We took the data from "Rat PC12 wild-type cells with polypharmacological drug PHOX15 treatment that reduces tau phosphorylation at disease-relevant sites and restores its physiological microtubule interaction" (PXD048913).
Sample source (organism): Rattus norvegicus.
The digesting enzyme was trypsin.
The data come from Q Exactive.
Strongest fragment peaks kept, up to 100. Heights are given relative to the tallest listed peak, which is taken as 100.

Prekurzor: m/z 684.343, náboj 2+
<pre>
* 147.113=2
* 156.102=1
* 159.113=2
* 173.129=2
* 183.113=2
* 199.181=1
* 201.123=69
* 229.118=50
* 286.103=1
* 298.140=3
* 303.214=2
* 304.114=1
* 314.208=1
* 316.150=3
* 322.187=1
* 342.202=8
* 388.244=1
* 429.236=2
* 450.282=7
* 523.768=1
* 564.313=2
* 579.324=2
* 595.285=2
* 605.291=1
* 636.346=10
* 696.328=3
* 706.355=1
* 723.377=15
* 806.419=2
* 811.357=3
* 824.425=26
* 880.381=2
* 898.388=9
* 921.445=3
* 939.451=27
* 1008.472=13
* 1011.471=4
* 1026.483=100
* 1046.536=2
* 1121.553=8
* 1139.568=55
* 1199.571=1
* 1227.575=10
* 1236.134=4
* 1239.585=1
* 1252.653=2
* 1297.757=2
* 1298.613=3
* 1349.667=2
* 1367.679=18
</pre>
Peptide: DIISDTSGEFRK [0.99]
Monoisotopic mass: 1366.6729 Da | Taxon: Rattus norvegicus
Fragment ions: 147.113 = y1 | 303.214 = y2 | 450.282 = y3 | 579.324 = y4 | 636.346 = y5 | 723.377 = y6 | 824.425 = y7 | 939.451 = y8 | 1026.483 = y9 | 1139.568 = y10 | 1252.653 = y11 | 229.118 = b2 | 342.202 = b3 | 429.236 = b4 | 706.355 = y6-NH3 | 806.419 = y7-H2O | 921.445 = y8-H2O | 1008.472 = y9-H2O | 1121.553 = y10-H2O | 201.123 = a2 | 314.208 = a3 | 1367.679 = parent | 286.103 = int. SDT-H2O | 298.140 = int. ISD-H2O | 304.114 = int. SDT | 316.150 = int. ISD